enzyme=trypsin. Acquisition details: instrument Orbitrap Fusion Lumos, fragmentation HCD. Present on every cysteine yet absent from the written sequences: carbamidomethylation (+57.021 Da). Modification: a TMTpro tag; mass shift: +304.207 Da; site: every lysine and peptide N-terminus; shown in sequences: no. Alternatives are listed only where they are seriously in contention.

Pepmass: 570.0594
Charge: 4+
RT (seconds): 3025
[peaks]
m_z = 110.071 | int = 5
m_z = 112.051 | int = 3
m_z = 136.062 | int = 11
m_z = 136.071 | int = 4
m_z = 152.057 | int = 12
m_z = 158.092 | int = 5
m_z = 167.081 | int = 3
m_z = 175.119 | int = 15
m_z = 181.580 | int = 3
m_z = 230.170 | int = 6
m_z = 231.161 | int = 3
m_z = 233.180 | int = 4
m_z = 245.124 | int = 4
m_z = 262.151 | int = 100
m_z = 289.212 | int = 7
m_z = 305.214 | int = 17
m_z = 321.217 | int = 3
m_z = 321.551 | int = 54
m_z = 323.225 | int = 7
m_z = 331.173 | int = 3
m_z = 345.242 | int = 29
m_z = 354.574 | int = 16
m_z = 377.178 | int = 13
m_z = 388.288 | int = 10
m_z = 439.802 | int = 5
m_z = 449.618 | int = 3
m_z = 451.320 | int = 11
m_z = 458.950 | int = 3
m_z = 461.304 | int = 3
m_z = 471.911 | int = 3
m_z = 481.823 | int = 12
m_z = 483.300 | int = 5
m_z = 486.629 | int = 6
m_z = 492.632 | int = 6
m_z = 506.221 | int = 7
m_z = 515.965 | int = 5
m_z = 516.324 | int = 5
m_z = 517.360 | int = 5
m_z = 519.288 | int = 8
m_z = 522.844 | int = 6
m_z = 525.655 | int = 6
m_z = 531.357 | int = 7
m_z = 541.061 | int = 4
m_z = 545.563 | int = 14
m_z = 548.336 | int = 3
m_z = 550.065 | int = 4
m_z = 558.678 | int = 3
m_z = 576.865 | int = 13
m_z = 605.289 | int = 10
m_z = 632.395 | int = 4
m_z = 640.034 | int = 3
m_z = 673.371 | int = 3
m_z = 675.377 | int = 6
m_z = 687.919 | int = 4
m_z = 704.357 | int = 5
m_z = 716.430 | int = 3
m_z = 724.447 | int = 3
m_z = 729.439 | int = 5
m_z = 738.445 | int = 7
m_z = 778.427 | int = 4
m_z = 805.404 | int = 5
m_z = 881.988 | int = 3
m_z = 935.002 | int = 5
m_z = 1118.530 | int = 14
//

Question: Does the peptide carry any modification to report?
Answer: Yes. To be listed: phosphorylation on S3.

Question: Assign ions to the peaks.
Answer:
y1-NH3: 158.092
y1: 175.119
b1(2+): 231.161
y2-NH3: 245.124
y2: 262.151
cleaved tag: 305.214
y3: 377.178
b3-H3PO4(2+): 481.823
y4: 506.221
b4-H3PO4(2+): 531.357
p-H3PO4(4+): 545.563
y5: 605.289
b7-H3PO4(2+): 687.919
y6: 704.357
b8-H3PO4(2+): 738.445
b8-H2O(2+): 778.427
y7: 805.404
y10: 1118.530

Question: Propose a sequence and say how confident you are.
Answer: RKS[+79.9663]VPSETVVEDSR - 99%

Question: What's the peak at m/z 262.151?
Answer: m/z 262.151 is labelled y2, which refers to the last 2 residues (SR), charge 1+.

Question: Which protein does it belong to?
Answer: Microtubule-associated protein 2 (MAP2, P11137), residues 831 to 844.

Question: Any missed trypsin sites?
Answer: 2 missed, following R1 and K2.